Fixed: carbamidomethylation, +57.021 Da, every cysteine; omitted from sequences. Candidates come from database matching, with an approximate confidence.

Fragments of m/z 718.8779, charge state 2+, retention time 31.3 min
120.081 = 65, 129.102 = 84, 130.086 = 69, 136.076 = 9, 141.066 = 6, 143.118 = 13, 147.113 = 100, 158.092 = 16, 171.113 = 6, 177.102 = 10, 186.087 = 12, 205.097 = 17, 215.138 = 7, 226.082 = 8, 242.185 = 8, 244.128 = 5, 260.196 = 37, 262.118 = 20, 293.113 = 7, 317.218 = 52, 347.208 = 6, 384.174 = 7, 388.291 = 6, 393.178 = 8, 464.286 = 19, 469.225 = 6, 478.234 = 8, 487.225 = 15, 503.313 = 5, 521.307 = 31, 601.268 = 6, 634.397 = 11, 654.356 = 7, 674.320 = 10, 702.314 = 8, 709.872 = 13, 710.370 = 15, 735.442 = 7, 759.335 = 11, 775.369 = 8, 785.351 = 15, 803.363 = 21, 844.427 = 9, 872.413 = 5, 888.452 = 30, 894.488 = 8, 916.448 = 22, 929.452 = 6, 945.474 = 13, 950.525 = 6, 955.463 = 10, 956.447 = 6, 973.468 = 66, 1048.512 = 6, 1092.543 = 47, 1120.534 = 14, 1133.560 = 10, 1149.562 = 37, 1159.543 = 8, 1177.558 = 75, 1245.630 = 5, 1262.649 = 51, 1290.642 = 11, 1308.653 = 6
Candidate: ENSRNTTLGFGLK [99%]
Precursor mass error: -0.5 ppm; Intensity explained: 88%; Neutral mass: 1435.741 Da; Order not fixed by the main ion series: N2-R4
Assignments:
120.081 = 65 (immonium F), 129.102 = 84 (y1-H2O+), 130.086 = 69 (y1-NH3+), 136.076 = 9 (?), 141.066 = 6 (?), 143.118 = 13 (LG-CO internal), 147.113 = 100 (y1+), 158.092 = 16 (?), 171.113 = 6 (LG internal), 177.102 = 10 (GF-CO internal), 186.087 = 12 (?), 205.097 = 17 (GF internal), 215.138 = 7 (TL internal), 226.082 = 8 (b2-H2O+), 242.185 = 8 (y2-H2O+), 244.128 = 5 (?), 260.196 = 37 (y2+), 262.118 = 20 (GFG internal), 293.113 = 7 (?), 317.218 = 52 (y3+), 347.208 = 6 (?), 384.174 = 7 (?), 388.291 = 6 (?), 393.178 = 8 (b7-H2O++), 464.286 = 19 (y4+), 469.225 = 6 (?), 478.234 = 8 (b9-H2O++), 487.225 = 15 (b4+), 503.313 = 5 (?), 521.307 = 31 (y5+), 601.268 = 6 (b5+), 634.397 = 11 (y6+), 654.356 = 7 (y12++), 674.320 = 10 (a6+), 702.314 = 8 (b6+), 709.872 = 13 (parent-H2O++), 710.370 = 15 (parent-NH3++), 735.442 = 7 (y7+), 759.335 = 11 (?), 775.369 = 8 (a7+), 785.351 = 15 (b7-H2O+), 803.363 = 21 (b7+), 844.427 = 9 (?), 872.413 = 5 (?), 888.452 = 30 (a8+), 894.488 = 8 (?), 916.448 = 22 (b8+), 929.452 = 6 (?), 945.474 = 13 (a9+), 950.525 = 6 (y9+), 955.463 = 10 (b9-H2O+), 956.447 = 6 (b9-NH3+), 973.468 = 66 (b9+), 1048.512 = 6 (?), 1092.543 = 47 (a10+), 1120.534 = 14 (b10+), 1133.560 = 10 (?), 1149.562 = 37 (a11+), 1159.543 = 8 (b11-H2O+), 1177.558 = 75 (b11+), 1245.630 = 5 (?), 1262.649 = 51 (a12+), 1290.642 = 11 (b12+), 1308.653 = 6 (?)

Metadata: Peptides were fragmented with HCD. The sample consists of synthetic peptides.